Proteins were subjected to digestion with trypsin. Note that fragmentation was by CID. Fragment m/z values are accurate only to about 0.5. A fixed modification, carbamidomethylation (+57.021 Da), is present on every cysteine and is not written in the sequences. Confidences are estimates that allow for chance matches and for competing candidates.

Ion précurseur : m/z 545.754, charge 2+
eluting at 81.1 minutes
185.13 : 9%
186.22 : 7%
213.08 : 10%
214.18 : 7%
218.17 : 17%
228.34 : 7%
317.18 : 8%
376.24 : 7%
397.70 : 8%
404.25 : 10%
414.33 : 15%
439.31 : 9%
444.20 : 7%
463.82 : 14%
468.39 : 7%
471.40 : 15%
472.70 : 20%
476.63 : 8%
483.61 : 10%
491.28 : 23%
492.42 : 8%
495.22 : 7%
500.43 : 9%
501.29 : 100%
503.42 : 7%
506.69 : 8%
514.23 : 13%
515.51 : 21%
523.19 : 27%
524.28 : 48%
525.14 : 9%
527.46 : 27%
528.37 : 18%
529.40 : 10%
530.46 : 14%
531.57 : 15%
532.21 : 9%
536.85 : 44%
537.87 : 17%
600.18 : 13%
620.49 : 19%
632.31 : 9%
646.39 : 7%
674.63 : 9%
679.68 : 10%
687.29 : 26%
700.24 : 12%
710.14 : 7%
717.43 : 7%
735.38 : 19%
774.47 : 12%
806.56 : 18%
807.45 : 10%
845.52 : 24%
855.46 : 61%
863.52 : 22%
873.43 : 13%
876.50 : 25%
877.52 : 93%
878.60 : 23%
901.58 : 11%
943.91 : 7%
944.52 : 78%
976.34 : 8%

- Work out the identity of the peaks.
  m/z 218.17: y(3) +AGA
m/z 317.18: y(4) +V
m/z 404.25: y(5) +S
m/z 491.28: y(6) +S
m/z 620.49: y(7) +E
m/z 735.38: y(8) +D
m/z 863.52: y(9) +Q
m/z 976.34: y(10) +L
m/z 228.34: b(2) +[Carbamyl]-AL
m/z 471.40: b(4) +QD
m/z 600.18: b(5) +E
m/z 687.29: b(6) +S
m/z 774.47: b(7) +S
m/z 873.43: b(8) +V
m/z 944.52: b(9) +A
m/z 717.43: y(8)-H2O
m/z 855.46: b(8)-H2O
m/z 536.85: parent-H2O(2+)
m/z 492.42: y(6) 13C

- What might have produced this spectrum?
  [Carbamyl]-ALQDESSVAGA
Probability correct: 85%
Other possibilities: anything else - 15%

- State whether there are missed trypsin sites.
  No, none.

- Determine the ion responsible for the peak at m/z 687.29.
  The ion b(6) gives the peak at m/z 687.29; it corresponds to the first 6 residues (ALQDES), charge 1+.

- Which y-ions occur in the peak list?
  y3, y4, y5, y6, y7, y8, y9 and y10.